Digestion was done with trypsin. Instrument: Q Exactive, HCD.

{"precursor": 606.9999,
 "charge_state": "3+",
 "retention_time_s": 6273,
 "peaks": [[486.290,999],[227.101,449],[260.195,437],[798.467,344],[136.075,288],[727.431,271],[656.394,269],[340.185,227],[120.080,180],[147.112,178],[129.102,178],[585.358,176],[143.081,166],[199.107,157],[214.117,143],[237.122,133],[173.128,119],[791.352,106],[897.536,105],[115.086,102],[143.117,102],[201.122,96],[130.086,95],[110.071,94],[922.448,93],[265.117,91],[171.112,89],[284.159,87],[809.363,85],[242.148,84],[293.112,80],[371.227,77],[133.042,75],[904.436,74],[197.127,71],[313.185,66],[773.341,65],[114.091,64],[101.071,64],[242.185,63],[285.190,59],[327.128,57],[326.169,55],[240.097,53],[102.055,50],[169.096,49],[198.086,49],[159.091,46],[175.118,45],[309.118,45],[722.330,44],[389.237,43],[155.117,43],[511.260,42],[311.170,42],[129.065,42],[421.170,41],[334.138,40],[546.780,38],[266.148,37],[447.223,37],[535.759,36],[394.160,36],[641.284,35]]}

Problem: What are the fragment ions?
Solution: [(147.112, "y1 +K"), (260.195, "y2 +L"), (389.237, "y3 +E"), (486.290, "y4 +P"), (585.358, "y5 +V"), (656.394, "y6 +A"), (727.431, "y7 +A"), (798.467, "y8 +A"), (897.536, "y9 +V"), (201.122, "b2 +LS"), (722.330, "b6"), (809.363, "b7 +S"), (922.448, "b8 +L"), (129.102, "y1-H2O"), (130.086, "y1-NH3"), (242.185, "y2-H2O"), (371.227, "y3-H2O"), (284.159, "b3-H2O"), (447.223, "b4-H2O"), (791.352, "b7-H2O"), (904.436, "b8-H2O"), (173.128, "a2"), (115.086, "int(AA-CO)"), (143.081, "int(AA)"), (143.117, "int(VA-CO)"), (171.112, "int(VA)"), (197.127, "int(VP)"), (199.107, "int(PE-CO)"), (214.117, "int(AAA)"), (227.101, "int(PE)"), (237.122, "int(TY-CO)"), (242.148, "int(VAA)"), (265.117, "int(TY)"), (293.112, "int(YE)"), (313.185, "int(VAAA)"), (326.169, "int(VPE)"), (340.185, "int(PEL)"), (394.160, "int(TYE)"), (421.170, "int(YEQ)"), (101.071, "imm(Q)"), (102.055, "imm(E)"), (136.075, "imm(Y)")]

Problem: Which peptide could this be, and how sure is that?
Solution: LSTYEQSLVAAAVPELK
Conf.: 99%

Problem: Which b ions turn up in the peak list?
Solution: b2, b6, b7 and b8.

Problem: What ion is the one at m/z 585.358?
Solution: m/z 585.358: y5, the last 5 residues (VPELK), charge 1+.

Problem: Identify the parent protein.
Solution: Malate dehydrogenase (bma-mdh-2, A0A0H5SP26), residues 350 to 366.